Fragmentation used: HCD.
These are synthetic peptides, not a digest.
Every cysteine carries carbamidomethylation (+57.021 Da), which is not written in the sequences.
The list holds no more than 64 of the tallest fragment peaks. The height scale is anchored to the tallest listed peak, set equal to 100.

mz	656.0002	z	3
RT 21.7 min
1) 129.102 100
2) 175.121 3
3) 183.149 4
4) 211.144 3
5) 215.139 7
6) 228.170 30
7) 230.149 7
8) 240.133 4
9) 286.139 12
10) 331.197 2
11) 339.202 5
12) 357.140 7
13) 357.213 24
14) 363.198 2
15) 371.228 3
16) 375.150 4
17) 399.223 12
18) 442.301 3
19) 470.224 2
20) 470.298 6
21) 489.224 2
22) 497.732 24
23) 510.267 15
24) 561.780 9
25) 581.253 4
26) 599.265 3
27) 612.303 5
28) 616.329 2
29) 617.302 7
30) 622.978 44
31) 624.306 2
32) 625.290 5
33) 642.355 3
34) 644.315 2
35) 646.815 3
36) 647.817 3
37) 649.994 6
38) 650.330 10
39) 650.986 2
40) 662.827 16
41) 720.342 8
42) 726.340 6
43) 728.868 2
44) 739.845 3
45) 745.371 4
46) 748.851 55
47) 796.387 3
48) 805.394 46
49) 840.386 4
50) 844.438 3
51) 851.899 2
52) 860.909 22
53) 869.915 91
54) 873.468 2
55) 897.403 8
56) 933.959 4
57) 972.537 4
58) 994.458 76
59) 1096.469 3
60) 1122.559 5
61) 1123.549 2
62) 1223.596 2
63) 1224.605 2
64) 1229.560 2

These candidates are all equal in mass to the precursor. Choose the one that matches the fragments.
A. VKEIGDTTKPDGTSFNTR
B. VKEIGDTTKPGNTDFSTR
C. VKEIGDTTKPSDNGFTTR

B, namely VKEIGDTTKPGNTDFSTR.

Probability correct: 99%
Fragment matches: [(175.121, "y1"), (211.144, "b2-NH3"), (228.170, "b2"), (230.149, "internal-TK"), (286.139, "internal-IGD"), (331.197, "internal-TTK"), (339.202, "b3-H2O"), (357.213, "b3"), (363.198, "y3"), (371.228, "internal-KEI"), (375.150, "internal-GDTT"), (442.301, "a4"), (470.298, "b4"), (489.224, "y9-NH3^2+"), (497.732, "y9^2+"), (510.267, "y4"), (561.780, "y10^2+"), (612.303, "y11^2+"), (622.978, "y17^3+"), (625.290, "y5"), (649.994, "precursor-H2O^3+"), (650.330, "precursor-NH3^3+"), (662.827, "y12^2+"), (720.342, "y13^2+"), (726.340, "y6"), (728.868, "b14^2+"), (739.845, "y14-H2O^2+"), (748.851, "y14^2+"), (796.387, "y15-H2O^2+"), (805.394, "y15^2+"), (840.386, "y7"), (844.438, "b8"), (860.909, "y16-H2O^2+"), (869.915, "y16^2+"), (897.403, "y8"), (933.959, "y17^2+"), (972.537, "b9"), (994.458, "y9"), (1122.559, "y10"), (1223.596, "y11"), (1224.605, "y11 iso1")]